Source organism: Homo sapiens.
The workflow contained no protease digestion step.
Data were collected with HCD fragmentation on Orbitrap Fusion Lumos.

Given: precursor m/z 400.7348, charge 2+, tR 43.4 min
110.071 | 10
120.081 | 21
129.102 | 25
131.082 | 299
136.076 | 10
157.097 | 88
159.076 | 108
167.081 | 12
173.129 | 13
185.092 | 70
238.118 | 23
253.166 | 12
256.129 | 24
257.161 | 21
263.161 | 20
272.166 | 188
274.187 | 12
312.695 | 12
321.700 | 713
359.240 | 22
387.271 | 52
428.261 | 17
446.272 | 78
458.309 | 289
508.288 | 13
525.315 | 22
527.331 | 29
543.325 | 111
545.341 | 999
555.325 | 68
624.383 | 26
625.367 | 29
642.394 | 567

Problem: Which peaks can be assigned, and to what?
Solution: 274.187 (y2 +RV), 387.271 (y3 +L), 458.309 (y4 +A), 545.341 (y5 +S), 642.394 (y6 +P), 321.700 (y6^2), 159.076 (b2 +SA), 256.129 (b3 +P), 257.161 (y2-NH3), 527.331 (y5-H2O), 624.383 (y6-H2O), 625.367 (y6-NH3), 312.695 (y6-H2O^2), 238.118 (b3-H2O), 131.082 (a2), 157.097 (int. PS-CO), 167.081 (int. PS-H2O), 185.092 (int. PS), 428.261 (int. SALR), 525.315 (int. PSALR)

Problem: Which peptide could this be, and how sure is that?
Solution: SAPSALRV
Certainty: 99%
Alternative assignments: n/a

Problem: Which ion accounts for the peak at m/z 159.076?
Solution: m/z 159.076 is identified as b2, representing the first 2 residues (SA), charge 1+.

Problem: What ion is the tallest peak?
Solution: mz=545.341; ion=y5; description=the last 5 residues (SALRV), charge 1+

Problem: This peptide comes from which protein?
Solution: Serine/threonine-protein phosphatase 2A regulatory subunit B'' subunit gamma (PPP2R3C, Q969Q6), residues 271 to 278.